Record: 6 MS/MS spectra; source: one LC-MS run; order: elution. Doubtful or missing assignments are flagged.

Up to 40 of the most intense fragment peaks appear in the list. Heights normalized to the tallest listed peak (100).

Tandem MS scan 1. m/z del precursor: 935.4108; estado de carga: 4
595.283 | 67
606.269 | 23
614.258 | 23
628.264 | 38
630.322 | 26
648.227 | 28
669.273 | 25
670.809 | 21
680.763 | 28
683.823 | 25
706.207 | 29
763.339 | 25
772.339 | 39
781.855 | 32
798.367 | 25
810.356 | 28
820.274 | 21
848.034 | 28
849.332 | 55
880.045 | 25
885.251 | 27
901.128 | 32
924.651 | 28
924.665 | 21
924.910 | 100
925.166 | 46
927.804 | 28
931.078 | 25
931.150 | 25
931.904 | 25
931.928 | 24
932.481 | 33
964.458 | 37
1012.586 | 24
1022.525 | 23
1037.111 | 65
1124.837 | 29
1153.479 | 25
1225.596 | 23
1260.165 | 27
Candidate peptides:
  HGSSSGSSSSYGQHGSGSRQSLGHGQHGSGSGQSPSPSR via the M+1 peak, 45%
  HGSSSGSSSSYGQHGSGSRQ(+0.98)SLGHGQHGSGSGQSPSPSR, 5%
  HGSSSGSSSSYGQ(+0.98)HGSGSRQSLGHGQHGSGSGQSPSPSR, 5%
Annotated peaks under the best match:
* 630.322 = y6
* 669.273 = b21 3+
* 781.855 = y16 2+
* 798.367 = y8-NH3
* 810.356 = y17 2+

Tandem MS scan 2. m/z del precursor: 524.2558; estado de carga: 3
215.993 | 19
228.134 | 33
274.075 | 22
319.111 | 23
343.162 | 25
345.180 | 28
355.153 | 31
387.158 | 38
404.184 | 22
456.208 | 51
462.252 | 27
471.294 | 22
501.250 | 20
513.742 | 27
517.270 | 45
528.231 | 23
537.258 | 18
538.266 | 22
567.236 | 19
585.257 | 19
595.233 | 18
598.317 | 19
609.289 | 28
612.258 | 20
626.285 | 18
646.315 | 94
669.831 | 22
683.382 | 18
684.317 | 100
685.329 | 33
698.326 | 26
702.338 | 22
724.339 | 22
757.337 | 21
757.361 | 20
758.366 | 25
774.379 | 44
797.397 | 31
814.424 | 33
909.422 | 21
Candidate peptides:
  TN(-17.03)EKVELQELNDR, 35%
Annotated peaks:
* 343.162 = int LND
* 387.158 = y3-NH3
* 404.184 = y3
* 456.208 = b4
* 517.270 = y4
* 537.258 = b5-H2O
* 646.315 = y5
* 684.317 = b6
* 757.337 = y6-NH3
* 774.379 = y6
* 797.397 = b7

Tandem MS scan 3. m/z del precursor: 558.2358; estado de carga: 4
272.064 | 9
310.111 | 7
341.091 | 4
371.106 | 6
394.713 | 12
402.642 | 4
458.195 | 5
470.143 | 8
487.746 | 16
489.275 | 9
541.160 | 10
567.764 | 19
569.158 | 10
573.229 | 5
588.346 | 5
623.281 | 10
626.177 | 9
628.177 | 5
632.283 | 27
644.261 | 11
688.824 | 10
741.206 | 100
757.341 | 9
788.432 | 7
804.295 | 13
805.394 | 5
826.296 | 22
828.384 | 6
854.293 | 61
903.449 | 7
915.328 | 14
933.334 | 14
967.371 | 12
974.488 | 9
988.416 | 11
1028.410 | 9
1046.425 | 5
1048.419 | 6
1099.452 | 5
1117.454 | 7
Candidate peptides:
  (-18.01)-EC(+57.02)C(+57.02)HGDLLEC(+57.02)ADDRADLAK, 70%
Annotated peaks:
* 310.111 = int HGD
* 371.106 = b6 2+
* 394.713 = y7 2+
* 458.195 = int ADDR
* 470.143 = int C(+57.02)HGD
* 487.746 = y9 2+
* 541.160 = a4
* 567.764 = y10 2+
* 569.158 = b4
* 623.281 = y11-H2O 2+
* 626.177 = b5
* 632.283 = y11 2+
* 688.824 = y12 2+
* 741.206 = b6
* 788.432 = y7
* 826.296 = a7
* 854.293 = b7
* 903.449 = y8
* 967.371 = b8
* 974.488 = y9

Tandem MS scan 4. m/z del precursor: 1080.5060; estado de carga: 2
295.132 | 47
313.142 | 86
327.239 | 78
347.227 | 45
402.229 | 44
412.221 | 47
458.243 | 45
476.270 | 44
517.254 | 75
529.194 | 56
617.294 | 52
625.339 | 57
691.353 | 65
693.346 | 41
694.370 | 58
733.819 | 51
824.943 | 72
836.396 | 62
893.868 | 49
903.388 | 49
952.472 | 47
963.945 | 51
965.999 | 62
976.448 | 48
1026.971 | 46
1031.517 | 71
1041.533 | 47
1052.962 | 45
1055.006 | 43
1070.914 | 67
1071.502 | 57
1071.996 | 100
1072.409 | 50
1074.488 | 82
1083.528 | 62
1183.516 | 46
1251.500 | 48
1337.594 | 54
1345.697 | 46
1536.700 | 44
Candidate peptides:
  QTTVSNSQQAYQ(+0.98)EAFEISK, 20%
  QTTVSNSQQ(+0.98)AYQEAFEISK, 5%
  QTTVSN(+0.98)SQQAYQEAFEISK, 5%
Annotated peaks under the best match:
* 347.227 = y3
* 412.221 = b4-H2O
* 476.270 = y4
* 517.254 = b5
* 694.370 = y6
* 952.472 = y8
* 1071.502 = precursor-H2O 2+
* 1071.996 = precursor-NH3 2+
* 1337.594 = b12

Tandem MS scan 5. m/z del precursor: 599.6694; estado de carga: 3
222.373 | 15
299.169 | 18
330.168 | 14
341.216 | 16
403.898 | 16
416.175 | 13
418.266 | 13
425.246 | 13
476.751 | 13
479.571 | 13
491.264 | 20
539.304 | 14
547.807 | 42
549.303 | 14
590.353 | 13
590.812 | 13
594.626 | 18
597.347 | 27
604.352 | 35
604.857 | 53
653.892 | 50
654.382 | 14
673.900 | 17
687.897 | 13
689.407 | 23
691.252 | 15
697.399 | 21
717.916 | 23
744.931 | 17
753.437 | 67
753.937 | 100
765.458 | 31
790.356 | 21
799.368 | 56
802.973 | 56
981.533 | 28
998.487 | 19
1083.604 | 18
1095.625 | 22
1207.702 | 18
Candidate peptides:
  KKPAGPSVSELIVQAVSS, 90%
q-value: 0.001
Annotated peaks:
* 299.169 = int VQA
* 341.216 = int IVQ
* 491.264 = b10 2+
* 539.304 = b11-NH3 2+
* 547.807 = b11 2+
* 604.352 = b12 2+
* 653.892 = b13 2+
* 717.916 = b14 2+
* 744.931 = b15-NH3 2+
* 753.437 = b15 2+
* 753.937 = b15 2+ isotope
* 765.458 = b8
* 802.973 = b16 2+
* 981.533 = b10
* 1207.702 = b12

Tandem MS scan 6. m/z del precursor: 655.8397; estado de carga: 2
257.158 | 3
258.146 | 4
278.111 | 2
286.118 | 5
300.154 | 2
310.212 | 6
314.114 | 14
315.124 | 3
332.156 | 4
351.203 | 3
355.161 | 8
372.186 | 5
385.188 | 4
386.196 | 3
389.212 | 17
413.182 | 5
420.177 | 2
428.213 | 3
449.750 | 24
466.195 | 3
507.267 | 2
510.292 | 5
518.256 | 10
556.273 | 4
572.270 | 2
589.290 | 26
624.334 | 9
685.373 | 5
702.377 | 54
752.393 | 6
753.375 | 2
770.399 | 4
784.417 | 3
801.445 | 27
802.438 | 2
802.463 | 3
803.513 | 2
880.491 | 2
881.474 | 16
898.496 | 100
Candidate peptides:
  C(+39.99)GLVPVLAENQK, 70%
Annotated peaks:
* 257.158 = y2-H2O
* 258.146 = y2-NH3
* 286.118 = a3
* 310.212 = int LVP
* 314.114 = b3
* 372.186 = y3-NH3
* 385.188 = a4
* 389.212 = y3
* 413.182 = b4
* 428.213 = int LAEN
* 449.750 = y8 2+
* 510.292 = int PVLAE
* 518.256 = y4
* 572.270 = y5-NH3
* 589.290 = y5
* 624.334 = int PVLAEN
* 702.377 = y6
* 784.417 = y7-NH3
* 801.445 = y7
* 880.491 = y8-H2O
* 881.474 = y8-NH3
* 898.496 = y8

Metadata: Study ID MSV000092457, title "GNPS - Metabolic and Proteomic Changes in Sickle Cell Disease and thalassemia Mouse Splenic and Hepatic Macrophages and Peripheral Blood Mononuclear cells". Source organism: Mus musculus. The study asks how macrophage metabolism and proteome are reprogrammed in two mouse models of beta-globin disorders: Berkeley sickle cell mice (Berk-ss) and beta-thalassemia mice (Hbbth3/+). Both are compared with background C57BL6/J mice. Spleen macrophages, liver macrophages and peripheral blood mononuclear cells were profiled by metabolomics and proteomics. The sample: material: spleen macrophages; health: beta-thalassemia; genotype: Hbbth3/+ (heterozygous beta1/beta2 globin deletion). Digestion: trypsin. Run on timsTOF Pro 2.